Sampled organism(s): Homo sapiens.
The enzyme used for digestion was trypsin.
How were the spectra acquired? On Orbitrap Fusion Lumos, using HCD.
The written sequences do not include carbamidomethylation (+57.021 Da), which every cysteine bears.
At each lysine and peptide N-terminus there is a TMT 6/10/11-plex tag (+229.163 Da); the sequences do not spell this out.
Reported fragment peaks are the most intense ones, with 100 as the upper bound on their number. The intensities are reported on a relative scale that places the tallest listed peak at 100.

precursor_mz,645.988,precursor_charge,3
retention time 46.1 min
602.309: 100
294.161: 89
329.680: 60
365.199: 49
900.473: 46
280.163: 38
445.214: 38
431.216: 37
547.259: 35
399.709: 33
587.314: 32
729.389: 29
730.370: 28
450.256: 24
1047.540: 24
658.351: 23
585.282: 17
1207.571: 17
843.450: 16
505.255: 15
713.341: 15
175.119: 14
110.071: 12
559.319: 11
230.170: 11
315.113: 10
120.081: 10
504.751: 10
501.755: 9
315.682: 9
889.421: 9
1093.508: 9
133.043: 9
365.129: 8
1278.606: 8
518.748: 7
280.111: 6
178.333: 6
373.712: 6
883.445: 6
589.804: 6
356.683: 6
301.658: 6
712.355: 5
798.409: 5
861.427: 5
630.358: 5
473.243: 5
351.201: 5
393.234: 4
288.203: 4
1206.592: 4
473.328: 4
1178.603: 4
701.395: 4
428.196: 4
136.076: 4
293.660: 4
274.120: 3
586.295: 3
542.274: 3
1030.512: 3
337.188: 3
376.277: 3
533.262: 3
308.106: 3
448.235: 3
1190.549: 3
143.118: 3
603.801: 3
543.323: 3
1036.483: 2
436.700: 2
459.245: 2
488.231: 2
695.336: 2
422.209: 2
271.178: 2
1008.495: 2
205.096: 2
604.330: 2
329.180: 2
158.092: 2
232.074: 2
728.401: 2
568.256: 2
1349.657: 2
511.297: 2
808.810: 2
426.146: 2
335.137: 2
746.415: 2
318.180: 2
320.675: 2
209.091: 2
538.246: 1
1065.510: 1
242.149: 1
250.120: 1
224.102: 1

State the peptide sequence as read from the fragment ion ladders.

The precursor m/z of 645.988 at charge 3+ translates to a neutral mass of 1934.942 Da.

y ions in order from the C-terminus, measured from water plus a proton (19.018):
y1 175.119: +156.101 = R
y2 288.203: +113.084 = L/I
y3 448.235: +160.032 = C(+57.02)
y4 505.255: +57.020 = G
y5 602.309: +97.054 = P
y6 730.370: +128.061 = Q
y7 843.450: +113.080 = L/I
y8 900.473: +57.023 = G
y9 1047.540: +147.067 = F
y10 1207.571: +160.031 = C(+57.02)
y11 1278.606: +71.035 = A
y12 1349.657: +71.051 = A
Last y ion to MH+: 586.29 = a stretch that the mass alone does not identify

b series from the N-terminal end, starting value H+ (1.007):
b1 393.234: +392.227 = Y with the terminal +229.16
b2 450.256: +57.022 = G
b3 587.314: +137.058 = H
b4 658.351: +71.037 = A
b5 729.389: +71.038 = A
b6 889.421: +160.032 = C(+57.02)
b7 1036.483: +147.062 = F
b8 1093.508: +57.025 = G
b9 1206.592: +113.084 = L/I

The assignment is YGHAACFGLQPGCLR, and calculation gives its mass as 1934.945 Da. Caveat: nothing in these steps tells L from I.

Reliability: confident
Annotation:
ion	m/z
H immonium	110.071
F immonium	120.081
C(cam) immonium	133.043
Y immonium	136.076
y_1-17	158.092
y_1	175.119
FG internal	205.096
whole tag	230.170
AC internal	232.074
LQ internal	242.149
y_2-17	271.178
CL internal	274.120
CF-28 internal	280.111
y_2	288.203
b_3^2+	294.161
y_5^2+	301.658
CF internal	308.106
PGC internal	315.113
FGL internal	318.180
b_4-18^2+	320.675
b_4^2+	329.680
CFG internal	365.129
b_5^2+	365.199
b_1	393.234
PGCL internal	428.196
b_6^2+	445.214
y_3	448.235
b_2	450.256
y_4-17	488.231
y_4	505.255
b_7^2+	518.748
b_8^2+	547.259
a_3	559.319
y_5-17	585.282
b_3	587.314
y_5	602.309
b_9^2+	603.801
a_4	630.358
b_4	658.351
a_5	701.395
y_6-17	713.341
b_5	729.389
y_6	730.370
y_7	843.450
a_6	861.427
y_8-17	883.445
b_6	889.421
y_8	900.473
a_7	1008.495
y_9-17	1030.512
b_7	1036.483
y_9	1047.540
a_8	1065.510
b_8	1093.508
a_9	1178.603
y_10-17	1190.549
b_9	1206.592
y_10	1207.571
y_11	1278.606
y_12	1349.657